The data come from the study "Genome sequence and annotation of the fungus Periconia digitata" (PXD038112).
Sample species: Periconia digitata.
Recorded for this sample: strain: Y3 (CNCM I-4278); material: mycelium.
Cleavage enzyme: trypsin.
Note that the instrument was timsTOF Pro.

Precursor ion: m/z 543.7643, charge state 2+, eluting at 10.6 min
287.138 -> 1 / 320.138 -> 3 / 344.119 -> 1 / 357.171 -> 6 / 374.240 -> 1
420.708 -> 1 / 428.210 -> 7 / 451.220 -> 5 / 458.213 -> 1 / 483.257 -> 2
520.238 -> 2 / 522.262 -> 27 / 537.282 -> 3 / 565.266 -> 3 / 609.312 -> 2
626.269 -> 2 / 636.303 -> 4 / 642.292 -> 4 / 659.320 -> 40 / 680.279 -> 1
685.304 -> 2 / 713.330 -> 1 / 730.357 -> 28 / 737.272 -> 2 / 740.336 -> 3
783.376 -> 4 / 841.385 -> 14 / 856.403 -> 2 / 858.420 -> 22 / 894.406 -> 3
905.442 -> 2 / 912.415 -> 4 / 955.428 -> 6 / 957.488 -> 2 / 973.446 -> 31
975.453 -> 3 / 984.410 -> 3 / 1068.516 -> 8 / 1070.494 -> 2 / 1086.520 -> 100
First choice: LDQAHAFER (99%)
Molecular formula: C47H71N15O15 | Mass error: -10.4 ppm | Share of listed intensity explained: 87% | Bond coverage: 8 of 8 | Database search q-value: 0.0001 | Source protein: Uridylate kinase (PDIGIT_LOCUS14908, A0A9W4URJ4) | Residues: 116-124 | Observed mass: 1085.514 Da | Residues whose order the peaks leave open: none
Fragment ions: y3 (451.220), y4 (522.262), y5 (659.320), y6 (730.357), y7 (858.420), y8 (973.446), b3 (357.171), b4 (428.210), b5 (565.266), b6 (636.303), b7 (783.376), b8 (912.415), y2-NH3 (287.138), y5-NH3 (642.292), y6-NH3 (713.330), y7-NH3 (841.385), y7-H2O^2 (420.708), y8-H2O (955.428), b8-H2O (894.406), p (1086.520)